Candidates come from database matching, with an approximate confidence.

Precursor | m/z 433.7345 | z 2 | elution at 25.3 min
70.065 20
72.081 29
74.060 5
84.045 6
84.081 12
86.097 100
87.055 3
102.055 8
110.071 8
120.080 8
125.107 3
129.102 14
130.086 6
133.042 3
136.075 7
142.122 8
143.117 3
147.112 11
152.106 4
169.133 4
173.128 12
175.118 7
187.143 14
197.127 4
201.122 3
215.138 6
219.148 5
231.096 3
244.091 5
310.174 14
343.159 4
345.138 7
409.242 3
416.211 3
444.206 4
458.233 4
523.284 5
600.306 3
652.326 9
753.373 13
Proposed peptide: LTENVYK (moderate, 80%) / ITENVYK (very low, 15%)
Leucine and isoleucine cannot be told apart here.
Fragment assignments, assuming the first:
147.112 y(1)
310.174 y(2)
409.242 y(3)
523.284 y(4)
652.326 y(5)
753.373 y(6)
215.138 b(2)
129.102 y(1)-H2O
130.086 y(1)-NH3
197.127 b(2)-H2O
187.143 a(2)
231.096 internal TE
244.091 internal EN
343.159 internal ENV
345.138 internal TEN
444.206 internal TENV
72.081 immonium V
74.060 immonium T
84.045 immonium E-H2O
84.081 immonium K-NH3
86.097 immonium L/I
87.055 immonium N
102.055 immonium E
136.075 immonium Y

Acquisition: The analysed material came from Sparus aurata. Conditions of this sample: material: skin mucus; treatment: hypoxia. Enzymatic digestion was performed using trypsin. Acquisition was done on Q Exactive.